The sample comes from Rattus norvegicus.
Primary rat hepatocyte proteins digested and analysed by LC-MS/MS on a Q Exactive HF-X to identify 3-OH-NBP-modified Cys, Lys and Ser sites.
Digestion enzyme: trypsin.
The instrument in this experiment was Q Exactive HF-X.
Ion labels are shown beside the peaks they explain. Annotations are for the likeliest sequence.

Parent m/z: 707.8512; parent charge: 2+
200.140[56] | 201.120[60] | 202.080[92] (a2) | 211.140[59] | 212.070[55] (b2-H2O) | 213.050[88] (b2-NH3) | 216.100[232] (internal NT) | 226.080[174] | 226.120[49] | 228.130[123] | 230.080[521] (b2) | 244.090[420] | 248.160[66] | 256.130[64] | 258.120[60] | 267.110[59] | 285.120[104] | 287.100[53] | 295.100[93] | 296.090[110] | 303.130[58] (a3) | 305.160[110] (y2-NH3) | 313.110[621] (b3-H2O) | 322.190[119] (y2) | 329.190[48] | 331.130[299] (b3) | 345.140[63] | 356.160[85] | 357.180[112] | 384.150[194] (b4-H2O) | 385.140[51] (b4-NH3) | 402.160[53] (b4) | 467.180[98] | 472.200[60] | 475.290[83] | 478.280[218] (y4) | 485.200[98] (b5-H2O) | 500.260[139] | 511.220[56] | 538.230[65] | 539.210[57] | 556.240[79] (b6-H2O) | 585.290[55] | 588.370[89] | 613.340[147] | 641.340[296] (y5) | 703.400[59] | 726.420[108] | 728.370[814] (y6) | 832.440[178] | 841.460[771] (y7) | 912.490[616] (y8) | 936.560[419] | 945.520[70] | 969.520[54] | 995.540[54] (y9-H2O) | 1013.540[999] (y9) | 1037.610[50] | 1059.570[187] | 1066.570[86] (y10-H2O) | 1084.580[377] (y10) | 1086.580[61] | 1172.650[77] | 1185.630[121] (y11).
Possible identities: {"DNTATALSYGVFR": "99%"}
Mods: none | Chemical formula: C62H95N17O21 | Theoretical neutral mass: 1413.6888 Da | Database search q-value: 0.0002 | Protein: Hypoxia up-regulated protein 1 (Hyou1, Q63617) | Protein positions: 205-217 | Observed mass: 1413.688 Da | Specificity: one end was not made by the enzyme